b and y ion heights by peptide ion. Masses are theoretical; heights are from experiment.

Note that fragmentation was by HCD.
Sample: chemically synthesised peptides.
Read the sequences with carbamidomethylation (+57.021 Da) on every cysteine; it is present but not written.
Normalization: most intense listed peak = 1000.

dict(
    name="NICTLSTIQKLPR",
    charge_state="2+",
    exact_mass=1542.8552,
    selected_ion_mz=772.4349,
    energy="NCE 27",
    mz_array=[175.119, 228.134, 272.172, 385.256, 388.165, 489.213, 513.351, 528.332, 578.856, 602.297, 641.409, 658.871, 715.413, 855.541, 903.460, 942.573, 1055.657, 1156.705, 1272.698, 1316.735],
    intensity_array=[90, 310, 310, 200, 180, 130, 70, 60, 60, 90, 120, 1000, 110, 250, 60, 590, 300, 460, 140, 600],
    ann=["y1+", "b2+", "y2+", "y3+", "b3+", "b4+", "y4+", "y9++", "y10++", "b5+", "y5+", "y11++", "y12++", "y7+", "b8+", "y8+", "y9+", "y10+", "b11+", "y11+"]
)

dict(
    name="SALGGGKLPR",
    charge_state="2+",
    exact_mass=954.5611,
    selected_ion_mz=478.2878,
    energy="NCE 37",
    mz_array=[159.076, 175.119, 272.172, 285.690, 314.200, 342.706, 385.256, 399.253, 434.772, 513.351, 570.372, 627.394, 684.415, 797.499],
    intensity_array=[190, 50, 160, 40, 110, 380, 150, 230, 40, 50, 80, 210, 1000, 260],
    ann=["b2+", "y1+", "y2+", "y5++", "y6++", "b8++", "y3+", "y8++", "y9++", "y4+", "y5+", "y6+", "y7+", "y8+"]
)

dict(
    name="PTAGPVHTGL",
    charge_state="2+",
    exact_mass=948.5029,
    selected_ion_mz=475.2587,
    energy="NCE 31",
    mz_array=[132.102, 189.123, 199.108, 270.145, 290.171, 312.179, 327.166, 330.677, 381.201, 409.711, 427.230, 523.287, 623.351, 660.346, 680.373, 751.410, 852.457],
    intensity_array=[60, 90, 570, 80, 60, 80, 130, 150, 90, 80, 800, 290, 210, 80, 580, 860, 1000],
    ann=["y1+", "y2+", "b2+", "b3+", "y3+", "y6++", "b4+", "b7++", "b8++", "b9++", "y4+", "b6+", "y6+", "b7+", "y7+", "y8+", "y9+"]
)

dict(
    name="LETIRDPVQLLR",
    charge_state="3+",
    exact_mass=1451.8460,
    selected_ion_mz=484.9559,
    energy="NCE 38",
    mz_array=[175.119, 243.134, 288.203, 344.182, 364.701, 401.287, 498.801, 529.346, 555.343, 605.867, 613.367, 628.414, 670.388, 725.467, 728.394, 825.446, 840.494, 924.515, 1052.573, 1165.658],
    intensity_array=[340, 180, 80, 10, 20, 130, 60, 360, 120, 1000, 20, 40, 550, 610, 110, 40, 110, 50, 20, 20],
    ann=["y1+", "b2+", "y2+", "b3+", "b6++", "y3+", "y8++", "y4+", "y9++", "y10++", "b5+", "y5+", "y11++", "y6+", "b6+", "b7+", "y7+", "b8+", "b9+", "b10+"]
)

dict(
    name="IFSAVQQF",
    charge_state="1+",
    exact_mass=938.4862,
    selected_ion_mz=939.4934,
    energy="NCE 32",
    mz_array=[166.086, 261.160, 294.145, 348.192, 419.229, 422.203, 518.297, 646.356, 774.414],
    intensity_array=[796, 1000, 610, 966, 813, 305, 576, 237, 203],
    ann=["y1+", "b2+", "y2+", "b3+", "b4+", "y3+", "b5+", "b6+", "b7+"]
)